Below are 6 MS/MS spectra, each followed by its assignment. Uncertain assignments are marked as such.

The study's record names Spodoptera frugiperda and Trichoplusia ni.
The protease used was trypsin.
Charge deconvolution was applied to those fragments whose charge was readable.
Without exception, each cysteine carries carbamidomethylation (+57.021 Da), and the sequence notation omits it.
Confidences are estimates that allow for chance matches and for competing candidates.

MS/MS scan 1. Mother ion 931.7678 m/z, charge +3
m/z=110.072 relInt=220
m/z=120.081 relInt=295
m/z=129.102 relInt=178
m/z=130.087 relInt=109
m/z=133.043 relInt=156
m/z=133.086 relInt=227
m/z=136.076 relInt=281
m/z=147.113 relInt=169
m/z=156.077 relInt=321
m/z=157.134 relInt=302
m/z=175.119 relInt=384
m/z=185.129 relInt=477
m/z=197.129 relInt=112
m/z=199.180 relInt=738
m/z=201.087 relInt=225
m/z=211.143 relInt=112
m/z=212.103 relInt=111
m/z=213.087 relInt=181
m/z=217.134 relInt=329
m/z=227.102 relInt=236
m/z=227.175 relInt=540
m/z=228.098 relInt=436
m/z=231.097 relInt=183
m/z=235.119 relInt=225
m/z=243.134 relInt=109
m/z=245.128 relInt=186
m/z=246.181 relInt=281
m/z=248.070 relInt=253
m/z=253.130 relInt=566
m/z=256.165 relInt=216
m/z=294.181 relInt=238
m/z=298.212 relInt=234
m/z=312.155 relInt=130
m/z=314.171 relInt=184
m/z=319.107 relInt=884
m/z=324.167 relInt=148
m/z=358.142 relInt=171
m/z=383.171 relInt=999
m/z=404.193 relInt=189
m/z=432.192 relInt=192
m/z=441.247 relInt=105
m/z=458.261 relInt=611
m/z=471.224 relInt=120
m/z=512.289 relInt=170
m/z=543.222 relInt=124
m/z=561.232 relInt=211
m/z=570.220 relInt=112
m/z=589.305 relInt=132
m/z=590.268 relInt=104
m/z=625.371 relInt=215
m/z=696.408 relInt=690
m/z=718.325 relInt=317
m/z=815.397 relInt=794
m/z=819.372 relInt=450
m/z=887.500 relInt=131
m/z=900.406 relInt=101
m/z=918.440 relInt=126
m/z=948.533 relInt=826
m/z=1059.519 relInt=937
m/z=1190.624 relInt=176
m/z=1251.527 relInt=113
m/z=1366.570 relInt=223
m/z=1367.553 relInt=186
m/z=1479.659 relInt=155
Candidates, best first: {"LLAAYDEHFGTDQCIPFPEMPDVK": 0.90}
Marked peaks:
110.072 Imm-H
120.081 Imm-F
129.102 y1-H2O
130.087 y1-NH3
133.043 Imm-C(cam)
136.076 Imm-Y
147.113 y1
199.180 a2
227.175 b2
246.181 y2
256.165 internal-LAA
298.212 b3
312.155 internal-PDV
358.142 internal-PEM
458.261 y4
471.224 internal-PFPE
570.220 internal-PEMPD
589.305 y5
815.397 y7
1059.519 y9

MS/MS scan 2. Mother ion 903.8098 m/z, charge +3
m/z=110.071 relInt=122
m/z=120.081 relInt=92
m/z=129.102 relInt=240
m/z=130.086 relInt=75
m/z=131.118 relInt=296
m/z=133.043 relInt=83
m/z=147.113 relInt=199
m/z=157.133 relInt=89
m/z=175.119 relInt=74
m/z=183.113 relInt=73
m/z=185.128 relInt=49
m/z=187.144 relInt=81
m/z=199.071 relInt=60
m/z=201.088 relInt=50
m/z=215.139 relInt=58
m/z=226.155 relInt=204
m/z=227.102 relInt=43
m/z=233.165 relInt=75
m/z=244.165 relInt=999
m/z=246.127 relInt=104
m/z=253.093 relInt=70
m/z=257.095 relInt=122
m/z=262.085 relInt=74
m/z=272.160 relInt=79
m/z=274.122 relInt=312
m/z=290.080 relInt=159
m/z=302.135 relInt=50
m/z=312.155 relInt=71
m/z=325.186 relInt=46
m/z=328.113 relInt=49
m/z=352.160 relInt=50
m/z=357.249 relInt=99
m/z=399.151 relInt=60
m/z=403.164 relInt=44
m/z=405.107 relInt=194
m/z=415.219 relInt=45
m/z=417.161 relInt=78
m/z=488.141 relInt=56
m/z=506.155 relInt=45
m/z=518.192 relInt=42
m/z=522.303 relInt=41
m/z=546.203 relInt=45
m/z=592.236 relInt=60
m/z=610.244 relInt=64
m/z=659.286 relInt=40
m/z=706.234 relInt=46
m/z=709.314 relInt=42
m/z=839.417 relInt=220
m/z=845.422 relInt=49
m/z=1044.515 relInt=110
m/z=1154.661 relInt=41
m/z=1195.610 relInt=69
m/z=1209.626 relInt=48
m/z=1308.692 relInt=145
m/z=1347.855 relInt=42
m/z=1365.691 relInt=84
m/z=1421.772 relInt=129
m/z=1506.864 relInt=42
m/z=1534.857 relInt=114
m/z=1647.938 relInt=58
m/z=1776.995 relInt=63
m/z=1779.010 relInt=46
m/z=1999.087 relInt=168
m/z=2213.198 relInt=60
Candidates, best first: {"ICEDTAEILDSDALNRPLNVLIPK": 0.90}
Marked peaks:
129.102 y1-H2O
130.086 y1-NH3
133.043 Imm-C(cam)
147.113 y1
226.155 y2-H2O
244.165 y2
246.127 a2
274.122 b2
302.135 internal-TAE
325.186 internal-PLN
357.249 y3
403.164 b3
405.107 internal-CED
415.219 internal-TAEI
417.161 internal-EDTA
506.155 internal-CEDT
518.192 b4
1347.855 y12

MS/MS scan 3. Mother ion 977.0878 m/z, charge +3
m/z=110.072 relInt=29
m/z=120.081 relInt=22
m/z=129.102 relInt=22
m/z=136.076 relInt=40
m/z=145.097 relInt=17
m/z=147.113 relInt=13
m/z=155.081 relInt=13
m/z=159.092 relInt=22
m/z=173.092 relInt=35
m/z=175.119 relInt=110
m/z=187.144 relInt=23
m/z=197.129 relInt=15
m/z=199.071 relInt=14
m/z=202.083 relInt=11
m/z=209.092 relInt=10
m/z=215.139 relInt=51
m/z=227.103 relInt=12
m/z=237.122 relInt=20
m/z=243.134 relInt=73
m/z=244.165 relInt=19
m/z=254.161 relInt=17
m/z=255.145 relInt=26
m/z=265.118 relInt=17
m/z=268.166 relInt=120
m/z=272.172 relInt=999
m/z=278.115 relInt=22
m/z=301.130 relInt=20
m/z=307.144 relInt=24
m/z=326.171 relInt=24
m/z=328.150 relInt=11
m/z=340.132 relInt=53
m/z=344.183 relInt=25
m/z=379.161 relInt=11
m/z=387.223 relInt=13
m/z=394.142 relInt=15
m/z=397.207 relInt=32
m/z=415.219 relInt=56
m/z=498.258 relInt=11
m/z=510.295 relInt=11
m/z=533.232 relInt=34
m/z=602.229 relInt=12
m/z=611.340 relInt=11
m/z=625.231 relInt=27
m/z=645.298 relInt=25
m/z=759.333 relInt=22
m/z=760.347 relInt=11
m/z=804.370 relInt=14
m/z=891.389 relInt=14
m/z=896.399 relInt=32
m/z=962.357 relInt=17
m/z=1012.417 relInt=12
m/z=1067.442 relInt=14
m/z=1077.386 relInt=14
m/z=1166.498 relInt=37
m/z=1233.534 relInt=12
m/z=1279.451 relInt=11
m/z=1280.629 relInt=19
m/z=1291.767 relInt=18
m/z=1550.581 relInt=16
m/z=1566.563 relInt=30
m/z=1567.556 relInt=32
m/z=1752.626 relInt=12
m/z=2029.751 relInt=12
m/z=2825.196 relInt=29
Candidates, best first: {"ATLELTYNWGTESDDSSYHNGNSDPR": 0.90}
Marked peaks:
110.072 Imm-H
136.076 Imm-Y
145.097 a2
155.081 b2-H2O
159.092 Imm-W
173.092 b2
175.119 y1
187.144 internal-TL-CO
197.129 internal-TL-H2O
202.083 internal-NS
215.139 internal-TL
237.122 internal-TY-CO
243.134 internal-LE
254.161 y2-H2O
255.145 y2-NH3
265.118 internal-TY
268.166 b3-H2O
272.172 y2
278.115 internal-YN
301.130 internal-NW
326.171 internal-TLE-H2O
344.183 internal-TLE
379.161 internal-TYN
387.223 a4
397.207 b4-H2O
415.219 b4
510.295 b5-H2O
611.340 b6-H2O
645.298 y6
759.333 y7
896.399 y8
1012.417 y18++
1233.534 y11

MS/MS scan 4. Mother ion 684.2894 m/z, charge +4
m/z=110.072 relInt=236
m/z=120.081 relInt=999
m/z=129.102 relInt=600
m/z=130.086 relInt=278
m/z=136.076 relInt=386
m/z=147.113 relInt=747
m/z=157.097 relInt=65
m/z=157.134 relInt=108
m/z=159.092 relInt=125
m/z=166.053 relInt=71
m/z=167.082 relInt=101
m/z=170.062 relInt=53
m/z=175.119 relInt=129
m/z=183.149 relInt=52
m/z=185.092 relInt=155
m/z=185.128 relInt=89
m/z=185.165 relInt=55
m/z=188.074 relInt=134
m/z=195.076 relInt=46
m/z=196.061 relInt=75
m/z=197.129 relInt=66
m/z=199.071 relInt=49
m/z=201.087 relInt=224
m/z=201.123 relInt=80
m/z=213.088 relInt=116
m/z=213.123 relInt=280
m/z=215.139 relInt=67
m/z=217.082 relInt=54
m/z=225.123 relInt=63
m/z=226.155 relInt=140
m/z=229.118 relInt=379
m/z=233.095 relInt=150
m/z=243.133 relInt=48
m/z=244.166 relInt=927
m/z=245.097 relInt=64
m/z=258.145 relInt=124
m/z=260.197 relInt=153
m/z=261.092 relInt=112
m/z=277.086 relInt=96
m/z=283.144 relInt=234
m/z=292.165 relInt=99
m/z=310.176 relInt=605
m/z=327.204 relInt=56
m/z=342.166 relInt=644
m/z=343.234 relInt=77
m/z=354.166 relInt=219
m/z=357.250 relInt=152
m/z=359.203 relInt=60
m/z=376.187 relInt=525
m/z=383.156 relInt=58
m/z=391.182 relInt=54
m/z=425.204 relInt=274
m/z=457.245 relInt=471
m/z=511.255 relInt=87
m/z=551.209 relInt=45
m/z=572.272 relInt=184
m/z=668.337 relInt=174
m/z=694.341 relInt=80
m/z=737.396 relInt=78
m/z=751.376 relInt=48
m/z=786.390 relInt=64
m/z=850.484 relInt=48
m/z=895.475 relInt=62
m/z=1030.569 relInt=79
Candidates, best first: {"MEDPSEAENNDDHRVPSLFCDEK": 0.60}
Marked peaks:
110.072 Imm-H
120.081 Imm-F
129.102 y1-H2O
130.086 y1-NH3
147.113 y1
233.095 a2
258.145 y2-H2O
261.092 b2
391.182 y3
551.209 y4
694.341 y11++

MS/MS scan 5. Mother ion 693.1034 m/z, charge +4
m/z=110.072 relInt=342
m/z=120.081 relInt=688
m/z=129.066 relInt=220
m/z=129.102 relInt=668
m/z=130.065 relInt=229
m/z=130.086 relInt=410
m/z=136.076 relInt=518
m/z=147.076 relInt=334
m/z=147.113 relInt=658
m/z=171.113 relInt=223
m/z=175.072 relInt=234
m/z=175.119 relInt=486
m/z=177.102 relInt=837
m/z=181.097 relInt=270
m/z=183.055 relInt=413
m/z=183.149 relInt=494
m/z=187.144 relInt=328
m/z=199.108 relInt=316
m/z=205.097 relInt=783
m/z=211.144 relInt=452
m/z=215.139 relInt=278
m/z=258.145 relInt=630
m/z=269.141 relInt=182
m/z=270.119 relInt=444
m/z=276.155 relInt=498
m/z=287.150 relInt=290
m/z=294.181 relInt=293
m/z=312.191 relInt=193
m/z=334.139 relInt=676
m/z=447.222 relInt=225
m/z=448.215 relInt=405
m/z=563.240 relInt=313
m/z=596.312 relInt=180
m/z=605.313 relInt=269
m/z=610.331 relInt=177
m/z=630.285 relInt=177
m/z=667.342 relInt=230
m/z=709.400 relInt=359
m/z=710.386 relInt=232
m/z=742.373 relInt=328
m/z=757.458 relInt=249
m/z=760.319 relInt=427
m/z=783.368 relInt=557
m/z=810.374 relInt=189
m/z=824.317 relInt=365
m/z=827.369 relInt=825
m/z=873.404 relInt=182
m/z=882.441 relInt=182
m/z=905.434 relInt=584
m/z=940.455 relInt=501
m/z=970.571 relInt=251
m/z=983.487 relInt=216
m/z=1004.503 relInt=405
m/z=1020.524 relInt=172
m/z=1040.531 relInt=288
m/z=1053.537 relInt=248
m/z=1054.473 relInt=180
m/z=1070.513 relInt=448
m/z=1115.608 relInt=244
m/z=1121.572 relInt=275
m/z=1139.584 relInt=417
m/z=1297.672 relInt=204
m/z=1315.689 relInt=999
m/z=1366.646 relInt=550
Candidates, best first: {"SSM[+15.9949]ANQRPNEPILPTIVYHTIDEK": 0.90}
Marked peaks:
110.072 Imm-H
129.102 y1-H2O
130.086 y1-NH3
136.076 Imm-Y
147.076 a2
147.113 y1
175.072 b2
258.145 y2-H2O
276.155 y2
294.181 internal-LPT-H2O
312.191 internal-LPT
605.313 y5
742.373 y6
905.434 y7
1004.503 y8
1297.672 y11-H2O
1315.689 y11

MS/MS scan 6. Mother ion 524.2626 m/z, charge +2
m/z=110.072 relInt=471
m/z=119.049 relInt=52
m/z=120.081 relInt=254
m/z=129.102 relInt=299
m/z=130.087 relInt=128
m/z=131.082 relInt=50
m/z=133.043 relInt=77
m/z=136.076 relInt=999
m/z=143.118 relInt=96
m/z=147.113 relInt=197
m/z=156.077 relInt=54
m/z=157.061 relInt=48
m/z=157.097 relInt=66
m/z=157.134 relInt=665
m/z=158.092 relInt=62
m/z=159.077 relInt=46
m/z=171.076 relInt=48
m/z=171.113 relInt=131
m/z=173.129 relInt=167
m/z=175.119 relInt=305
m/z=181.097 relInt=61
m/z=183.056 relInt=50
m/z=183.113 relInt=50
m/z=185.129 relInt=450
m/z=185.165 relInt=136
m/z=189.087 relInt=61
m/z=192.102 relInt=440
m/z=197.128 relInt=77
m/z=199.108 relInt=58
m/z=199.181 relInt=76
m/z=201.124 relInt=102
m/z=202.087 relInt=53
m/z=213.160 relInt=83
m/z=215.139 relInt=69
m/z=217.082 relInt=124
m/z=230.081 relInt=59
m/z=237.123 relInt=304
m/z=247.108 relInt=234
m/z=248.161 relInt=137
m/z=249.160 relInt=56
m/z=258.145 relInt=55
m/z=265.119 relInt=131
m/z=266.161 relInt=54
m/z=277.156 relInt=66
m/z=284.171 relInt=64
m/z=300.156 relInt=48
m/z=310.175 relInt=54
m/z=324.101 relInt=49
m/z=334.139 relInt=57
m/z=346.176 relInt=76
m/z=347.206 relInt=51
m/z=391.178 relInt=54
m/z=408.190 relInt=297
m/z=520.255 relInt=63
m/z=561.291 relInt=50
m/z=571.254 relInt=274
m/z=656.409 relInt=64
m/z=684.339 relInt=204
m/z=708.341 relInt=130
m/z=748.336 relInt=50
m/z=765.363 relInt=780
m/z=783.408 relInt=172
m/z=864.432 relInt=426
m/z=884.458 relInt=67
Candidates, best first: {"YTVLYCTK": 0.99}
Marked peaks:
129.102 y1-H2O
130.087 y1-NH3
133.043 Imm-C(cam)
136.076 Imm-Y
147.113 y1
237.123 a2
247.108 b2-H2O
248.161 y2
265.119 b2
346.176 b3-H2O
408.190 y3
571.254 y4
684.339 y5
783.408 y6
884.458 y7